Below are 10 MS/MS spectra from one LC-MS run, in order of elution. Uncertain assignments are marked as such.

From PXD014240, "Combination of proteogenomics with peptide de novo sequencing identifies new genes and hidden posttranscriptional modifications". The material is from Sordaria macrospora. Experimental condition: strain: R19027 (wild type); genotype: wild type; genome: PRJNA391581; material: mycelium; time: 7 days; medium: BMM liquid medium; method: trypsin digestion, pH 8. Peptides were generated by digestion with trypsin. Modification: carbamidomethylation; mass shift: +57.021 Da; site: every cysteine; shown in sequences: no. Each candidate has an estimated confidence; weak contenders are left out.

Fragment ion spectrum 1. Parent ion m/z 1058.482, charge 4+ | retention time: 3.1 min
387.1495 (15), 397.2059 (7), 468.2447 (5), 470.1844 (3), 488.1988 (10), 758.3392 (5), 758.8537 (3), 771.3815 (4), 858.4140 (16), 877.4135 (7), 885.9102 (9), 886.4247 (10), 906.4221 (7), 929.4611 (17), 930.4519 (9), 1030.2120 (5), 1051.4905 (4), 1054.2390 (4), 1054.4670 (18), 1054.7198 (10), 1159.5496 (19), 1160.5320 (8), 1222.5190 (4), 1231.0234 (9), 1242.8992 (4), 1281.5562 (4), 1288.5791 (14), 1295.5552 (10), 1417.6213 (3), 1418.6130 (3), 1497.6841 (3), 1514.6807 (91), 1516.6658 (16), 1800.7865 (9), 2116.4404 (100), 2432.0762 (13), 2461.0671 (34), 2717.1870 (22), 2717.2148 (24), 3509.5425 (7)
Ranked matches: none found
Measured neutral mass: 4229.899 Da

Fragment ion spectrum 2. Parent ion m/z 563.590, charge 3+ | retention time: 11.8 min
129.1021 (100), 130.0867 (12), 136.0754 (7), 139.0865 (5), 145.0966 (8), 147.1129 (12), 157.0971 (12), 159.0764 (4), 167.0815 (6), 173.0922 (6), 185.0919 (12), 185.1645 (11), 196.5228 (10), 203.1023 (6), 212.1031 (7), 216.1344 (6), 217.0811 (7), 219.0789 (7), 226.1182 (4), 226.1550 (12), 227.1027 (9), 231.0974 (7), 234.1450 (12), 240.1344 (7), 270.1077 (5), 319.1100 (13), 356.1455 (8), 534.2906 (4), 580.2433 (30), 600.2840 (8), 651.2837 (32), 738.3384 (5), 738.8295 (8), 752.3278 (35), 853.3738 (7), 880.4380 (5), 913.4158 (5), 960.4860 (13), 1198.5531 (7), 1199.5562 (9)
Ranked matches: not identified
Measured neutral mass: 1687.748 Da

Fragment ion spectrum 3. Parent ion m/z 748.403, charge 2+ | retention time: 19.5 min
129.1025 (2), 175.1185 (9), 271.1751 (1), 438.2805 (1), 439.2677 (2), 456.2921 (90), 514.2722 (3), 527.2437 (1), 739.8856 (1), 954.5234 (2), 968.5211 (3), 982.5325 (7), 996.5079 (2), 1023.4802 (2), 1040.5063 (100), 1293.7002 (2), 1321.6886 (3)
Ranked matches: no confident match
Measured neutral mass: 1494.791 Da

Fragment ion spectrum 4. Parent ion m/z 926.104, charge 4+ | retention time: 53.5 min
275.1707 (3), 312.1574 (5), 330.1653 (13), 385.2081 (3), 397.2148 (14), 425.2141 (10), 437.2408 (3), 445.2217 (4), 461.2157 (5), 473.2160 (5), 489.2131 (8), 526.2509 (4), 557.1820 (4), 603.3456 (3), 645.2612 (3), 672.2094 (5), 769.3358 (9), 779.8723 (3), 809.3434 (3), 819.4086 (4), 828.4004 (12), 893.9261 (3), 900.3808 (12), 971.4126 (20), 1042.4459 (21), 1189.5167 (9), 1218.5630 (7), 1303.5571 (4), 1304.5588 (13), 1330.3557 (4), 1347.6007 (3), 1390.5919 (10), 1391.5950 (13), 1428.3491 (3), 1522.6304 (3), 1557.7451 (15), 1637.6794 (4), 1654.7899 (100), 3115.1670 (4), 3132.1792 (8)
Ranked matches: unidentified
Measured neutral mass: 3700.387 Da

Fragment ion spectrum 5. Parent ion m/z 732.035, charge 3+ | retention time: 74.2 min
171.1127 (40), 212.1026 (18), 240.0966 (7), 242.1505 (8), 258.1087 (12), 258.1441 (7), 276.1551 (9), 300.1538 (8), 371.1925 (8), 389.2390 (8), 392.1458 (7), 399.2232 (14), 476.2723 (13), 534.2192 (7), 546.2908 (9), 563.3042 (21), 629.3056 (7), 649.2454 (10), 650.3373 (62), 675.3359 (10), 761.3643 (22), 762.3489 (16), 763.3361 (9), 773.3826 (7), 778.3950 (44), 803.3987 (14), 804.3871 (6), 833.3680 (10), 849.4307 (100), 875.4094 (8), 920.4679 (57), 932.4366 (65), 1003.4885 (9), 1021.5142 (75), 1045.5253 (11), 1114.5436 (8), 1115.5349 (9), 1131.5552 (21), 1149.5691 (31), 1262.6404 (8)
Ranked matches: not identified
Measured neutral mass: 2193.083 Da

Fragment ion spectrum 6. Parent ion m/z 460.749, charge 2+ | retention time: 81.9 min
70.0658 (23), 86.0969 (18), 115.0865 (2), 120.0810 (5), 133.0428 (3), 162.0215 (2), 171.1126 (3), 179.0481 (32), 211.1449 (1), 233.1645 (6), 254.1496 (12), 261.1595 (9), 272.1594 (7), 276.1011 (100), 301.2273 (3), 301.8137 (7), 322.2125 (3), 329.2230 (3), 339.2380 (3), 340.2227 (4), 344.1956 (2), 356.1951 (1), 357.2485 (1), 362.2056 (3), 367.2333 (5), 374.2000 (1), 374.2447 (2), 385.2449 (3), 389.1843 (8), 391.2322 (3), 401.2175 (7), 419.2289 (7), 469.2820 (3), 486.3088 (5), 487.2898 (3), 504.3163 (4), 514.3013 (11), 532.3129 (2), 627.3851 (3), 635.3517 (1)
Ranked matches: not identified
Measured neutral mass: 919.483 Da

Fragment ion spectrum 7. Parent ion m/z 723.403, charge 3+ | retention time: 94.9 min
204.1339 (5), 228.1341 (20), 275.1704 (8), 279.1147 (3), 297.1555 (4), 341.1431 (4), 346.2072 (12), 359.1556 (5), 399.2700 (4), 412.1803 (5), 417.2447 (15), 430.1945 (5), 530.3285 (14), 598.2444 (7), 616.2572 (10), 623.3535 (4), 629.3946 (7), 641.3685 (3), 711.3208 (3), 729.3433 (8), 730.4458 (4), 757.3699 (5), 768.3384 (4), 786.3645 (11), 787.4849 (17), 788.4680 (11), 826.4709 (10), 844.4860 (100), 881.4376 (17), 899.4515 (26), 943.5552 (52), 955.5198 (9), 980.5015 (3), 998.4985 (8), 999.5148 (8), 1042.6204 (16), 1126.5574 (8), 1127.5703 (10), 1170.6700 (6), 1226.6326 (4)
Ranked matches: not identified
Measured neutral mass: 2167.187 Da

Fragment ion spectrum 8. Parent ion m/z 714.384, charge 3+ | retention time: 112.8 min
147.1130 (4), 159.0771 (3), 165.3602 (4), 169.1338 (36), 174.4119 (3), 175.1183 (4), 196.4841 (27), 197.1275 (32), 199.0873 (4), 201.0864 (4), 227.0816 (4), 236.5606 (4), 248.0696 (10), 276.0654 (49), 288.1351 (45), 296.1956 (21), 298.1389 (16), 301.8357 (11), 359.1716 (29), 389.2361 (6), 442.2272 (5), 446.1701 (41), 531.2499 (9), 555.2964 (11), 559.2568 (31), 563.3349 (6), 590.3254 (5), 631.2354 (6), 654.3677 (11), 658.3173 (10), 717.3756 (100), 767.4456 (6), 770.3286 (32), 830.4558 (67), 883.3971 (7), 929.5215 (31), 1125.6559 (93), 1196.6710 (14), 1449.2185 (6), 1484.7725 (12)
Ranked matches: no confident match
Measured neutral mass: 2140.130 Da

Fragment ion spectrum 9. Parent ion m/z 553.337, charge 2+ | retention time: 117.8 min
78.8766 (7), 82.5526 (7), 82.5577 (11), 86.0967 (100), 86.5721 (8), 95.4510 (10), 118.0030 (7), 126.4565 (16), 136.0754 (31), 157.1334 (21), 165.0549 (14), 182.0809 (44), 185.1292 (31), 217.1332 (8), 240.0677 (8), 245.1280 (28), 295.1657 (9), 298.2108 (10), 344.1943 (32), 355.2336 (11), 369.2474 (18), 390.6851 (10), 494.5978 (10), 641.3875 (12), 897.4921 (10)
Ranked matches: unidentified
Measured neutral mass: 1104.659 Da

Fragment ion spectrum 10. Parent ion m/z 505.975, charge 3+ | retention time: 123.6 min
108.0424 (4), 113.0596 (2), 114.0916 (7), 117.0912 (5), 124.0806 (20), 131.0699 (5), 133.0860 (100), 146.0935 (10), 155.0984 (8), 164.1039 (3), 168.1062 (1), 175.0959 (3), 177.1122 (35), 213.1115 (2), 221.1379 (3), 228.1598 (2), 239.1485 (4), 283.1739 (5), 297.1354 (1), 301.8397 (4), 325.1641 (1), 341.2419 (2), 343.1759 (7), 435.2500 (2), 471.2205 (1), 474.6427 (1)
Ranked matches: no confident match
Measured neutral mass: 1514.903 Da